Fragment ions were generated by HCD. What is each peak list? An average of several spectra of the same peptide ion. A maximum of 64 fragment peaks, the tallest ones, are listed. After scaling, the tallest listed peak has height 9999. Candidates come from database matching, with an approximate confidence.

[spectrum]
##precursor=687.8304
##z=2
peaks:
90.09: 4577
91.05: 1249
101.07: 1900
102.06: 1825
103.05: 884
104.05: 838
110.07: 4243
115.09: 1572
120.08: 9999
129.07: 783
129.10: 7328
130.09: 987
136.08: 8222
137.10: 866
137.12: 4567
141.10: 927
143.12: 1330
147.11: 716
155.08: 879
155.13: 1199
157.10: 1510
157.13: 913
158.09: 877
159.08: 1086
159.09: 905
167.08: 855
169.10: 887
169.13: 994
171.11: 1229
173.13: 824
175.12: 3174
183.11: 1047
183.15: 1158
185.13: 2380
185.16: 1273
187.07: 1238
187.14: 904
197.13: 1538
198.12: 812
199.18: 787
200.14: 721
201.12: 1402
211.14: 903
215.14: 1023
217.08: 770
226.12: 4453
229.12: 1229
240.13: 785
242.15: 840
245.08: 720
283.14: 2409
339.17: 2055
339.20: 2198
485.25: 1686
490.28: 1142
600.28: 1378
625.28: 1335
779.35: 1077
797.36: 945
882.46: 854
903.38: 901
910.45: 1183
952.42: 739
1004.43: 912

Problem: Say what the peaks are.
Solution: 102.06 imm E, 120.08 imm F, 136.08 imm Y, 158.09 y1-NH3, 175.12 y1, 240.13 b2-H2O, 485.25 y3, 600.28 y4, 903.38 y7, 1004.43 y8

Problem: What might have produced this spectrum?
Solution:
- KEITSTDDFYR, probability 0.99

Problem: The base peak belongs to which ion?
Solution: m/z 120.08 is labelled imm F, which refers to the immonium ion of phenylalanine.

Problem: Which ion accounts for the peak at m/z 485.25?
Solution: The peak at m/z 485.25 is the ion y3, which here means the last 3 residues (FYR), charge 1+.